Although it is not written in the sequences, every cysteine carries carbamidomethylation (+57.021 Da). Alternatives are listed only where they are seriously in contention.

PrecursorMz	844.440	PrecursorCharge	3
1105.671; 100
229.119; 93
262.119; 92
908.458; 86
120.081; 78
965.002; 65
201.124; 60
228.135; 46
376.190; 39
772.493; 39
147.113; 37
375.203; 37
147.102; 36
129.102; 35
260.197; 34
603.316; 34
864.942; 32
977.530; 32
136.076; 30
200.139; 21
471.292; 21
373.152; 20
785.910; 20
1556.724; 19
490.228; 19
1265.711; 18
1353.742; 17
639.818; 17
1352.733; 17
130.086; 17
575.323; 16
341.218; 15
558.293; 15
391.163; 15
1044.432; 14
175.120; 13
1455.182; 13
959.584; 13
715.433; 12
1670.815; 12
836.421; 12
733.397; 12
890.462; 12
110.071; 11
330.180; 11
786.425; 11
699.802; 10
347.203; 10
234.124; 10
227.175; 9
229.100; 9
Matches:
  VEFNIISGTSMSCPHVSGLAALLK 50%
  VEFNIISGTSMSCPHVSGLAALIK 50%
Peak assignments for the first candidate: H immonium at 110.071; F immonium at 120.081; y1-H2O+ at 129.102; y1-NH3+ at 130.086; y1+ at 147.113; int NI-CO at 200.139; a2+ at 201.124; int II at 227.175; int NI at 228.135; b2+ at 229.119; int FN-CO at 234.124; y2+ at 260.197; int FN at 262.119; int NII at 341.218; int EFN-H2O at 373.152; int FNI at 375.203; b3+ at 376.190; int EFN at 391.163; b4+ at 490.228; a5+ at 575.323; b5+ at 603.316; y14-H2O++ at 733.397; y8+ at 772.493; y15++ at 785.910; y16++ at 836.421; y17++ at 864.942; y18++ at 908.458; y19++ at 965.002; y11+ at 1105.671; y12+ at 1265.711; y13+ at 1352.733; y13+ M+1 at 1353.742

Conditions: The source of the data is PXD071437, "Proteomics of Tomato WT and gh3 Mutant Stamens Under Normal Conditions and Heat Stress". This one is from Solanum lycopersicum. Sample details: strain: Micro-Tom; material: stamens from 10 mm floral buds. Protease for the digest: trypsin. The experiment used Q Exactive as its mass spectrometer.